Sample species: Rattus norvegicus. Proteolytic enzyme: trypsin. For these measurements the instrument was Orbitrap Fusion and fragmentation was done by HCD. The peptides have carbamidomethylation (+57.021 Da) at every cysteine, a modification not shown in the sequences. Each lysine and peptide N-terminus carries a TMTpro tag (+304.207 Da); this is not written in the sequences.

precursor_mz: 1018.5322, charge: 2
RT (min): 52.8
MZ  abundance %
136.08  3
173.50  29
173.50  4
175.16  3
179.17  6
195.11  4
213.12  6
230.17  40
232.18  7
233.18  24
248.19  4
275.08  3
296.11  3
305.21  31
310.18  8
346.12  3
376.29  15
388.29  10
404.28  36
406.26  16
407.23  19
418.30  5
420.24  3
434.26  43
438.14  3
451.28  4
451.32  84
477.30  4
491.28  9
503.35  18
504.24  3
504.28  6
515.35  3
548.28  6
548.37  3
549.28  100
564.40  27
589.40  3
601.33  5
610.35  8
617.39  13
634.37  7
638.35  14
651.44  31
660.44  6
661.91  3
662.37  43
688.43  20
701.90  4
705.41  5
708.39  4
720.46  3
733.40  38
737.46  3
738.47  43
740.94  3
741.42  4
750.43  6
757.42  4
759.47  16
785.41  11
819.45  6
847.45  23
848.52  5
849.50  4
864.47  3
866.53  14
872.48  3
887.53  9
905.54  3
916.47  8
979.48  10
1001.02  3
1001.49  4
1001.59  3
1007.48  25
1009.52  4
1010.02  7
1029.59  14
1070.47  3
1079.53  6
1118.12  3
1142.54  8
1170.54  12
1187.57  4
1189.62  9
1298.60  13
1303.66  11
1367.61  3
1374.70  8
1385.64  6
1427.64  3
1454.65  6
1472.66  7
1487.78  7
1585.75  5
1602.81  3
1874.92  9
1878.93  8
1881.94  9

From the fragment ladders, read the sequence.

Neutral precursor mass: 2035.050 Da, from m/z 1018.5322 at charge 2+.

y ions read from the C-terminal end; the starting point is water plus a proton (19.018):
y1 451.32: +432.30 = K(+304.21)
y2 564.40: +113.08 = L/I
y3 651.44: +87.04 = S
y4 738.47: +87.03 = S
y5 866.53: +128.06 = Q
y6 1029.59: +163.06 = Y
y7 1189.62: +160.03 = C(+57.02)
y8 1303.66: +114.04 = N
y9 1374.70: +71.04 = A
y10 1487.78: +113.08 = L/I
y11 1602.81: +115.03 = D
Last y ion to MH+: 433.25 = E with the terminal +304.21

b ions, from the N-terminus, starting at a proton (1.007):
b1 434.26: +433.25 = E with the terminal +304.21
b2 549.28: +115.02 = D
b3 662.37: +113.09 = L/I
b4 733.40: +71.03 = A
b5 847.45: +114.05 = N
b6 1007.48: +160.03 = C(+57.02)
b7 1170.54: +163.06 = Y
b8 1298.60: +128.06 = Q
b9 1385.64: +87.04 = S
b10 1472.66: +87.02 = S
b11 1585.75: +113.09 = L/I
Remaining mass between the last b ion and MH+ - H2O: 432.30 = K(+304.21)

The sequence assigned to this spectrum is EDLANCYQSSLK, and its computed mass is 2035.054 Da. The masses do not tell L from I, so that choice is not read from the ladders.

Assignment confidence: very strong, 99%
Peak identities:
* 451.32 = y1
* 564.40 = y2
* 651.44 = y3
* 738.47 = y4
* 866.53 = y5
* 1029.59 = y6
* 1189.62 = y7
* 1303.66 = y8
* 1374.70 = y9
* 1487.78 = y10
* 1602.81 = y11
* 434.26 = b1
* 549.28 = b2
* 662.37 = b3
* 733.40 = b4
* 847.45 = b5
* 1007.48 = b6
* 1170.54 = b7
* 1298.60 = b8
* 1385.64 = b9
* 1472.66 = b10
* 1585.75 = b11
* 720.46 = y4-H2O
* 848.52 = y5-H2O
* 849.50 = y5-NH3
* 1367.61 = b9-H2O
* 1454.65 = b10-H2O
* 406.26 = a1
* 634.37 = a3
* 705.41 = a4
* 819.45 = a5
* 979.48 = a6
* 1142.54 = a7
* 1009.52 = precursor-H2O(2+)
* 1010.02 = precursor-NH3(2+)
* 275.08 = int NC
* 346.12 = int ANC
* 438.14 = int NCY
* 136.08 = imm(Y)
* 305.21 = intact tag